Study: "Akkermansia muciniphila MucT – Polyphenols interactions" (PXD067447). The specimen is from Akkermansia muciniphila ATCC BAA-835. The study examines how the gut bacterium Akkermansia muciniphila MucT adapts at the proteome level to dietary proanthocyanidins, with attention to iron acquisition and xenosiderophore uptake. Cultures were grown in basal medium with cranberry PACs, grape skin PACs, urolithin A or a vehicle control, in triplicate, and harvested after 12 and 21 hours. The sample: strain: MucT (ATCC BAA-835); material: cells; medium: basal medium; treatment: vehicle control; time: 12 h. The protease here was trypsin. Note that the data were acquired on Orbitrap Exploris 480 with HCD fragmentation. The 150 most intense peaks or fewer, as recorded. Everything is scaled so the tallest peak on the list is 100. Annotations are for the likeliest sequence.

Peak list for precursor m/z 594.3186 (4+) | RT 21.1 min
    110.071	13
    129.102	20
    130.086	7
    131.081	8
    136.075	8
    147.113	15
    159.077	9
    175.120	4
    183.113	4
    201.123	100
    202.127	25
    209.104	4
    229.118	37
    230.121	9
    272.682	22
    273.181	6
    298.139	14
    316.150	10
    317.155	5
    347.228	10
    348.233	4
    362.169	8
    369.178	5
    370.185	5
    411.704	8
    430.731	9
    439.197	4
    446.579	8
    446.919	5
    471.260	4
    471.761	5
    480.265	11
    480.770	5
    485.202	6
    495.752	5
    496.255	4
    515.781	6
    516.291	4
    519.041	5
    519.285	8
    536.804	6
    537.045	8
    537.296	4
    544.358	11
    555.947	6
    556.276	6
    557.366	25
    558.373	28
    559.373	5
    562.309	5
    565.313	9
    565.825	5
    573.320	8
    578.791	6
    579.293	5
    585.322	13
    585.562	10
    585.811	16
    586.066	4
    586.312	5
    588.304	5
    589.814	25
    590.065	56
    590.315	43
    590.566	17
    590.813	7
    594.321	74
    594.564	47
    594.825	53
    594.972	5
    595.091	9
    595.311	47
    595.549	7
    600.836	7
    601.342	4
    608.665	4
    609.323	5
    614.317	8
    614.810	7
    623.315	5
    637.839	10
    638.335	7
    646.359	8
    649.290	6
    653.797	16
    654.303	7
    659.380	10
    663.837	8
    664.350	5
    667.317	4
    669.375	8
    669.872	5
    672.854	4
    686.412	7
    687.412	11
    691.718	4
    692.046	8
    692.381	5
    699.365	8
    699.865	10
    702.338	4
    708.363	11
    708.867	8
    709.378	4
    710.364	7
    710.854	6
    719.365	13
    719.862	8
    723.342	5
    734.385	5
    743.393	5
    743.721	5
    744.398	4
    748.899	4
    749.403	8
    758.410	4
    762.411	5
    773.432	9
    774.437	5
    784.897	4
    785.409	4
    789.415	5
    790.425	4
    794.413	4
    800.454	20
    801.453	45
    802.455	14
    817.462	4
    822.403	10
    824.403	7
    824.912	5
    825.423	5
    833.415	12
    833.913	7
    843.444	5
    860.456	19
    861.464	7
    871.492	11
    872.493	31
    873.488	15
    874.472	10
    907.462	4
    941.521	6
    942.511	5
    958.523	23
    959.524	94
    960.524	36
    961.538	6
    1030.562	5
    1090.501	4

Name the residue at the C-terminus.
K (lysine).

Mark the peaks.
147.113	y(1) +K
544.358	y(5)
272.682	y(5)++
659.380	y(6) +D
773.432	y(7) +N
860.456	y(8) +S
430.731	y(8)++
959.524	y(9) +V
480.265	y(9)++
1030.562	y(10) +A
515.781	y(10)++
565.313	y(11)++ +V
600.836	y(12)++ +A
669.375	y(13)++ +H
446.579	y(13)+++
691.718	y(19)+++
439.197	b(4)
623.315	b(11)++
672.854	b(12)++ +V
708.363	b(13)++ +A
743.393	b(21)+++
129.102	y(1)-H2O
130.086	y(1)-NH3
843.444	y(8)-NH3
941.521	y(9)-H2O
942.511	y(9)-NH3
471.260	y(9)-H2O++
471.761	y(9)-NH3++
789.415	y(15)-NH3++
649.290	b(6)-H2O
578.791	b(10)-H2O++
614.317	b(11)-H2O++
614.810	b(11)-NH3++
663.837	b(12)-H2O++
699.365	b(13)-H2O++
699.865	b(13)-NH3++
748.899	b(14)-H2O++
589.814	parent-H2O++++
590.065	parent-NH3++++
110.071	immonium H
273.181	y(5)++ isotope
480.770	y(9)++ isotope
579.293	b(10)-H2O++ isotope
590.315	parent-NH3++++ isotope
590.566	parent-NH3++++ 2nd isotope
590.813	parent-NH3++++ 3rd isotope
601.342	y(12)++ isotope
669.872	y(13)++ isotope
708.867	b(13)++ isotope
743.721	b(21)+++ isotope
749.403	b(14)-H2O++ isotope
774.437	y(7) isotope
861.464	y(8) isotope
960.524	y(9) isotope

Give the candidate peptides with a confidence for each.
ETAHEVIKEHAVAVSNDLRAGK - 0.99
Likely co-fragmented peptide: DLSANEPITVK, charge 2, m/z 593.82; its peaks: b(2) 229.118, b(3) 316.150, y(3) 347.228, y(5) 557.366, y(7) 800.454, y(8) 871.492, y(9) 958.523